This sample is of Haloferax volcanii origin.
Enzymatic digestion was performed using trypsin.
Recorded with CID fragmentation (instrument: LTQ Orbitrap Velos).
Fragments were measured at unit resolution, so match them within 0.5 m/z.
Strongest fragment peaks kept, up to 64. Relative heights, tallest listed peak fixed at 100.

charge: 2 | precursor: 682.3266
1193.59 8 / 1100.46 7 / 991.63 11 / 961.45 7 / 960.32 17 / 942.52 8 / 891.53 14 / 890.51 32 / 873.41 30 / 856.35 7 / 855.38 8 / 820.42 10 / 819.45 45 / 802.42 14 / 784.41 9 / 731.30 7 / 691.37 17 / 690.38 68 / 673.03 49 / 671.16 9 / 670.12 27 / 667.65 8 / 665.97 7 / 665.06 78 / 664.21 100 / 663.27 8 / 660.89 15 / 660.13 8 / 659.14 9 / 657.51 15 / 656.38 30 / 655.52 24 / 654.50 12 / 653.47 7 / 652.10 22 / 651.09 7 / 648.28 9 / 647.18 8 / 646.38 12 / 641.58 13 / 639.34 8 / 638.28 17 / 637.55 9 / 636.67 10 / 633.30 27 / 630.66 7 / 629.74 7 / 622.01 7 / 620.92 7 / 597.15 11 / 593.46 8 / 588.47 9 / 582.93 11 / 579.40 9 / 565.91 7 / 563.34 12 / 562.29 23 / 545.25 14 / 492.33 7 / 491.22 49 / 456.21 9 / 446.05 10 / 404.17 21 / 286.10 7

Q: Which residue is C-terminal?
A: It is arginine (R).

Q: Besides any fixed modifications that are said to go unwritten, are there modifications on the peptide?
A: No.

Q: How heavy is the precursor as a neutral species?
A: That works out to 1362.639 Da: (m/z − 1.00728) × 2.

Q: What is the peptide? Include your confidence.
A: AVDSTAEGAASSAAR 0.99

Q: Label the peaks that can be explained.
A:
404.17: y4
491.22: y5
562.29: y6
633.30: y7
690.38: y8
819.45: y9
890.51: y10
1193.59: y13
286.10: b3
545.25: b6
731.30: b8
802.42: b9
873.41: b10
960.32: b11
456.21: b5-H2O
656.38: b7-H2O
784.41: b9-H2O
855.38: b10-H2O
942.52: b11-H2O
1100.46: b13-H2O
673.03: prec-H2O++
492.33: y5 iso1
657.51: b7-H2O iso1
691.37: y8 iso1
820.42: y9 iso1
891.53: y10 iso1
961.45: b11 iso1